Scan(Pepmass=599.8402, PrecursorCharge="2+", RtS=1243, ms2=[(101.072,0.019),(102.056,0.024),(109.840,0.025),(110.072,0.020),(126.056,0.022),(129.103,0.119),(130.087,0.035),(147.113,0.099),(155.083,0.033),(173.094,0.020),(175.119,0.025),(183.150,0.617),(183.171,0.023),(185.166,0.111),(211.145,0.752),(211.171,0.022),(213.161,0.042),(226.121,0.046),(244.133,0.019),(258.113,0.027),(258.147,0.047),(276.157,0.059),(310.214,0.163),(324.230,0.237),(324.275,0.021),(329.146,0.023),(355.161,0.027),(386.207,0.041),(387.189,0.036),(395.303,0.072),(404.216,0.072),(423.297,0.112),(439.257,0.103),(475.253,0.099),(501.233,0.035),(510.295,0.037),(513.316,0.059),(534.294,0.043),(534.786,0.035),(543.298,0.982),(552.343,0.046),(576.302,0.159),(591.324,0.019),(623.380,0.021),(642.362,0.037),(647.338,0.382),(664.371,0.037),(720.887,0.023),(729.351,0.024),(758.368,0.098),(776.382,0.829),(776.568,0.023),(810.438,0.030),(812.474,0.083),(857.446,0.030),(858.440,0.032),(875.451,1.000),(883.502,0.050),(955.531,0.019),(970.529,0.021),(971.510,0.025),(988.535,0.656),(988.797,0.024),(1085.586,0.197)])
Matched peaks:
Q immonium: 101.072
E immonium: 102.056
y1-H2O: 129.103
y1-NH3: 130.087
y1: 147.113
AT-H2O internal: 155.083
AT internal: 173.094
a2: 183.150
LV-CO internal: 185.166
b2: 211.145
LV internal: 213.161
y2-H2O: 258.147
y2: 276.157
PLV internal: 310.214
b3: 324.230
AQE internal: 329.146
y3-H2O: 386.207
y3-NH3: 387.189
a4: 395.303
y3: 404.216
b4: 423.297
PLVE internal: 439.257
y4: 475.253
PLVEA internal: 510.295
y10-H2O(2+): 534.294
y10-NH3(2+): 534.786
y10(2+): 543.298
b5: 552.343
y5: 576.302
prec-NH3(2+): 591.324
b6: 623.380
y6: 647.338
y7-H2O: 758.368
y7: 776.382
y8-H2O: 857.446
y8: 875.451
y9-H2O: 970.529
y9-NH3: 971.510
y9: 988.535
y10: 1085.586
Possible peptides:
1) LPLVEATAQEK: 99%
Modifications: none
Bond coverage: 10 of 10
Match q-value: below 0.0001
Source protein: 4-hydroxy-tetrahydrodipicolinate synthase (dapA, A0A1M6B6J5)
Measured neutral mass: 1197.666 Da
Order not shown by the fragments: none

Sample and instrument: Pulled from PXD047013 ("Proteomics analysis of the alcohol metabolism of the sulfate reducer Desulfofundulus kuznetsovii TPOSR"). Sample species: Desulfofundulus sp. TPOSR. Experimental condition: strain: TPOSR (DSM 110707); genome: GCF_011393055.1; material: cells; treatment: lactate (20 mM) as electron donor; time: mid-exponential phase. Proteins were subjected to digestion with trypsin. Acquired on Orbitrap Exploris 480 with HCD.